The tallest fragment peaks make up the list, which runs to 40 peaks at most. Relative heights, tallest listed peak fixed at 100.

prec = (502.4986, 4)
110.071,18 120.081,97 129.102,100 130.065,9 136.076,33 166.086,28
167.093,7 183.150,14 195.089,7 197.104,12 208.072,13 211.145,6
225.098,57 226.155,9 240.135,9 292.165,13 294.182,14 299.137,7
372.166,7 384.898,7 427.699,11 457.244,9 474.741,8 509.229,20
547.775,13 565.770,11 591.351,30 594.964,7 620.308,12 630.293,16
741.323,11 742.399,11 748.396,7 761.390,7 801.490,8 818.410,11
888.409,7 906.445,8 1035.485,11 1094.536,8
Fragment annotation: 166.086 [y1 +F], 294.182 [y2 +K], 457.244 [y3 +Y], 620.308 [y4 +Y], 748.396 [y5 +K], 761.390 [y11++], 818.410 [y12++ +N], 594.964 [y13+++ +F], 225.098 [b2 +SH], 372.166 [b3 +F], 427.699 [b7++], 509.229 [b8++ +Y], 565.770 [b9++ +L], 630.293 [b10++ +E], 197.104 [a2], 292.165 [int. KY], 110.071 [immonium H], 120.081 [immonium F], 136.076 [immonium Y]
Best hit: SHFNPRDYLEKYYKF [firm]
Formula: C96H131N23O25
Precursor error: -1.7 ppm
Share of listed intensity explained: 56%
Backbone bonds with an ion: 11 of 14
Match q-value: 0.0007
Precursor neutral mass: 2005.965 Da

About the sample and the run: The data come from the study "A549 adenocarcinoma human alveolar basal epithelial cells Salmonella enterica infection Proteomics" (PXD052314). Species in the dataset: Escherichia coli and Homo sapiens. Keep in mind that nobody digested this sample with a protease before measuring it. The fragmentation method was HCD, and the measurements were made on Orbitrap Exploris 480.